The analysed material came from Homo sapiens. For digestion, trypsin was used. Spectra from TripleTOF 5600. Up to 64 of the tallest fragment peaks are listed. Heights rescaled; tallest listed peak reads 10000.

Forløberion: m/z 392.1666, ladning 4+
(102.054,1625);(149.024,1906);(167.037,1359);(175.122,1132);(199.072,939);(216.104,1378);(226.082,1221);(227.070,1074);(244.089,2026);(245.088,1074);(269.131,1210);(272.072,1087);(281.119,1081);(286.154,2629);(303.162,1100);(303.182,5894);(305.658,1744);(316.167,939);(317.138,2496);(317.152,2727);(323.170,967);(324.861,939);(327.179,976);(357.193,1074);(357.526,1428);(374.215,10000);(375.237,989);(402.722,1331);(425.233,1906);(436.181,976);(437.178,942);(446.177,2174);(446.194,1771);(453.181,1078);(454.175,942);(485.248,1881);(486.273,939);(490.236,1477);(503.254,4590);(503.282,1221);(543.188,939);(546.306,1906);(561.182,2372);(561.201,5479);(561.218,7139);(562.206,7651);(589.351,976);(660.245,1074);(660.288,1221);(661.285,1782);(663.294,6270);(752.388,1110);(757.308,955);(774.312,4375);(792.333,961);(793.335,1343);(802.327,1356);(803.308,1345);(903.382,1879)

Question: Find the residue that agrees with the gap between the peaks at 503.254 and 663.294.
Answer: Observed difference: 160.040. Matching residue: cysteine (C) with carbamidomethylation. Residue mass: 160.031.

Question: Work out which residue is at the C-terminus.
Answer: R (arginine).

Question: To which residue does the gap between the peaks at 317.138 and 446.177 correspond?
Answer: It works out to 129.039, which fits glutamate (E) (residue mass 129.043).

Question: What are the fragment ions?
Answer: 374.215 is y3, 663.294 is y5, 303.182 is y2, 561.201 is b4, 503.254 is y4, 774.312 is b6, 286.154 is y2-NH3, 317.138 is b2, 446.177 is b3, 485.248 is y4-H2O, 102.054 is imm E, 660.288 is b5, 175.122 is y1, 357.193 is y3-NH3, 792.333 is y6, 757.308 is b6-NH3, 543.188 is b4-H2O

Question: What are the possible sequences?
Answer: RC(cam)EDVNEC(cam)EAQR
How sure: 0.99
Other contenders: none in contention

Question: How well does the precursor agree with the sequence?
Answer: Expected m/z 392.1662; deviation +0.9 ppm.

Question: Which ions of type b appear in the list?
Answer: b2, b3, b4, b5 and b6.